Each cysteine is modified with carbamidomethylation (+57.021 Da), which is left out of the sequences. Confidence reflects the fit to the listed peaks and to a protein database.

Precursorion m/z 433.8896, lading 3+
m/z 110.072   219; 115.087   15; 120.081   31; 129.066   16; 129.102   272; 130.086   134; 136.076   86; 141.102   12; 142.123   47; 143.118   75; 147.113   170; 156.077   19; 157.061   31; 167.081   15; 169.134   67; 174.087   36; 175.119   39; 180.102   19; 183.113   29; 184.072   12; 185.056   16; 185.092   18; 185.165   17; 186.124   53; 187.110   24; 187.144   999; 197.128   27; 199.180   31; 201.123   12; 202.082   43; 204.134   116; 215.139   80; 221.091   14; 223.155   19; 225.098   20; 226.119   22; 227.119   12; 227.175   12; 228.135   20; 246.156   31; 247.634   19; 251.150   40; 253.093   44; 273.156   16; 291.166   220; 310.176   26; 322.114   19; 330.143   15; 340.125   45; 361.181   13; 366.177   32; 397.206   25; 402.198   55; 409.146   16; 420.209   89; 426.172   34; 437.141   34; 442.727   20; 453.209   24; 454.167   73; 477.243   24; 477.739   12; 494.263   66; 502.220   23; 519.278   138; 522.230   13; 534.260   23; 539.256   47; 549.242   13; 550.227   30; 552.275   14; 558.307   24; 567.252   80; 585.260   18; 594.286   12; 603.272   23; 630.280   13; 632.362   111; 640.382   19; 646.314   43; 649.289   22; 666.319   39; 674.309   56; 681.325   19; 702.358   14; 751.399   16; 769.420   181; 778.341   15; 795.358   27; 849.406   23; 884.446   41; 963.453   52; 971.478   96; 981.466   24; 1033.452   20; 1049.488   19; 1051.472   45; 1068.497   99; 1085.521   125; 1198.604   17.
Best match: TLNSDHLVESGK, probability 0.99
Intensity explained: 69%
Bonds covered: 11 of 11
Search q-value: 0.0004
Measured neutral mass: 1298.647 Da
Ion assignments: 147.113 (y1), 204.134 (y2), 291.166 (y3), 420.209 (y4), 519.278 (y5), 632.362 (y6), 769.420 (y7), 884.446 (y8), 442.727 (y8^2+), 971.478 (y9), 1085.521 (y10), 1198.604 (y11), 215.139 (b2), 129.102 (y1-18), 130.086 (y1-17), 186.124 (y2-18), 187.110 (y2-17), 273.156 (y3-18), 402.198 (y4-18), 477.243 (y9-18^2+), 1068.497 (y10-17), 534.260 (y10-18^2+), 197.128 (b2-18), 187.144 (a2), 174.087 (int. NS-28), 184.072 (int. NS-18), 202.082 (int. NS), 223.155 (int. HL-28), 225.098 (int. DH-28), 228.135 (int. LN), 251.150 (int. HL), 253.093 (int. DH), 322.114 (int. SDH-18), 340.125 (int. SDH), 366.177 (int. DHL), 453.209 (int. SDHL), 454.167 (int. NSDH), 110.072 (immonium H)

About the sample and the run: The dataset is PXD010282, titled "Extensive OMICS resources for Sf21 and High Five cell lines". Organisms in this study: Spodoptera frugiperda and Trichoplusia ni. Experimental condition: strain: Sf21; material: cells; extract: tryptic peptides, high pH reversed-phase prefractionated; method: MaxQuant Andromeda peak list, HCD FTMS. The digesting enzyme was trypsin. Fragment peaks have been charge-reduced to 1+ wherever their charge could be determined.